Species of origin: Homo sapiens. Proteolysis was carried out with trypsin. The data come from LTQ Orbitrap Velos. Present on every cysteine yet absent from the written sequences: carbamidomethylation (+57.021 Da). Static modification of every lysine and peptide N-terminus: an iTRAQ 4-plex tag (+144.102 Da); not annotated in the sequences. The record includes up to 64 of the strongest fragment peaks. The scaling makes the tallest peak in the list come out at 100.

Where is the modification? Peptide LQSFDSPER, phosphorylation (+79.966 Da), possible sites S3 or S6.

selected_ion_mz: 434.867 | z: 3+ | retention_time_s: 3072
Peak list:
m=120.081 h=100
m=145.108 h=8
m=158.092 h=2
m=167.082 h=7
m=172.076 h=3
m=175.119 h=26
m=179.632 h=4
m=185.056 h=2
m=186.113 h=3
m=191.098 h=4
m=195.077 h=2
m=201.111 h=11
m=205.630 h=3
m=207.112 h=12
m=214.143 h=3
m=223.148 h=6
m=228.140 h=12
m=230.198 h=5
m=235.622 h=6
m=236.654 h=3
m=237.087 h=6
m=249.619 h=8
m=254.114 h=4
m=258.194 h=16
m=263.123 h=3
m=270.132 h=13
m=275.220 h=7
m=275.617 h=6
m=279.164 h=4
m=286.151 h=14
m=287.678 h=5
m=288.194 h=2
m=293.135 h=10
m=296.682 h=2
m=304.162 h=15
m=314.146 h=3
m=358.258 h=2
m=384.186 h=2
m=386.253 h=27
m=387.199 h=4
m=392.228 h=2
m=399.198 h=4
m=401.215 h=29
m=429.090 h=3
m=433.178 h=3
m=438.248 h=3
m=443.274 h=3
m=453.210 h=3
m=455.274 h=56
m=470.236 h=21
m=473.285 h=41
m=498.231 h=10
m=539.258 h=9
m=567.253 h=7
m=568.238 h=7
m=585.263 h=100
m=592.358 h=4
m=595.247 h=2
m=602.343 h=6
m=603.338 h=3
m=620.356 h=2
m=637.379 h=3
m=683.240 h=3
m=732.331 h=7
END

The modified residue is S6: LQSFDS[+79.9663]PER. Looking at b3 at 473.285, b4 at 620.356 and y5 at 683.240, the match is with S6, not with S3.

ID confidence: confident, 99%
Matched peaks: 120.081 (imm(F)), 145.108 (cleaved tag), 158.092 (y1-NH3), 175.119 (y1), 201.111 (y3 2+), 230.198 (a1), 235.622 (y4-H3PO4 2+), 258.194 (b1), 286.151 (y2-H2O), 293.135 (y5-H3PO4 2+), 304.162 (y2), 358.258 (a2), 384.186 (y3-NH3), 386.253 (b2), 401.215 (y3), 455.274 (b3-H2O), 470.236 (y4-H3PO4), 473.285 (b3), 585.263 (y5-H3PO4), 592.358 (a4), 602.343 (b4-H2O), 603.338 (b4-H2O iso1), 620.356 (b4), 683.240 (y5), 732.331 (y6-H3PO4)